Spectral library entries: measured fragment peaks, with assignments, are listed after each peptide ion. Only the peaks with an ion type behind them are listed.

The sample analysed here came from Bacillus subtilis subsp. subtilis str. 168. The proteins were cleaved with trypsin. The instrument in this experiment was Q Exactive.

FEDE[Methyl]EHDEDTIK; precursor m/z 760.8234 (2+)
peak 120.081 / 10000 "immonium F"
peak 147.113 / 7183 "y1"
peak 249.124 / 6191 "a2"
peak 130.086 / 4702 "y1-NH3"
peak 392.145 / 3691 "b3"
peak 129.102 / 3669 "y1-H2O"
peak 857.399 / 3601 "y7"
peak 277.118 / 2957 "b2"
peak 1244.525 / 2952 "y10"
peak 1160.401 / 1918 "b9"
peak 361.246 / 1865 "y3"
peak 1243.430 / 1653 "b10-H2O"
peak 720.342 / 1592 "y6"
peak 260.197 / 1464 "y2"
peak 1261.437 / 1432 "b10"
peak 1520.631 / 1406 "p"
peak 986.439 / 1348 "y8"
peak 605.313 / 1104 "y5"
peak 110.072 / 1080 "immonium H"
peak 259.093 / 723 "int(DE[Methyl])"
peak 187.144 / 706 "int(TI-CO)"
peak 497.163 / 685 "int(HDED)"
peak 801.299 / 684 "b6"
peak 476.272 / 613 "y4"
peak 916.323 / 598 "b7"
peak 388.137 / 597 "int(EDE[Methyl])"
peak 245.077 / 583 "int(ED)"
peak 1129.490 / 515 "y9"
peak 535.201 / 459 "b4"
peak 382.132 / 449 "int(EHD)"
peak 253.092 / 439 "int(HD)"
peak 622.767 / 352 "y10^2"
peak 231.097 / 351 "int(DE[Methyl]-CO)"
peak 1374.548 / 343 "b11"
peak 102.056 / 336 "immonium E"
peak 839.396 / 300 "y7-H2O"
peak 773.314 / 277 "a6"
peak 215.139 / 238 "int(TI)"
peak 664.244 / 225 "b5"
Assignment confidence: 0.90

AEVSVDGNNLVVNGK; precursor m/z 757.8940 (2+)
peak 201.087 / 10000 "b2"
peak 1029.533 / 4309 "y10"
peak 417.246 / 4104 "y4"
peak 318.177 / 3669 "y3"
peak 173.092 / 3074 "a2"
peak 369.177 / 2795 "b4-H2O"
peak 300.154 / 2781 "b3"
peak 1215.633 / 2430 "y12"
peak 187.108 / 2213 "y2-NH3"
peak 204.134 / 2186 "y2"
peak 914.507 / 2032 "y9"
peak 516.315 / 1626 "y5"
peak 129.103 / 1412 "y1-H2O"
peak 387.187 / 1052 "b4"
peak 327.204 / 994 "int(NLV)"
peak 147.113 / 840 "y1"
peak 214.119 / 680 "int(VN)"
peak 1012.501 / 572 "y10-NH3"
peak 629.395 / 543 "y6"
peak 130.086 / 440 "y1-NH3"
peak 1314.701 / 376 "y13"
peak 743.447 / 363 "y7"
peak 102.056 / 359 "immonium E"
peak 400.217 / 324 "y4-NH3"
peak 468.242 / 315 "b5-H2O"
peak 426.269 / 255 "int(NLVV)"
peak 401.202 / 224 "int(VSVD)"
peak 302.134 / 221 "int(SVD)"
Assignment confidence: 0.99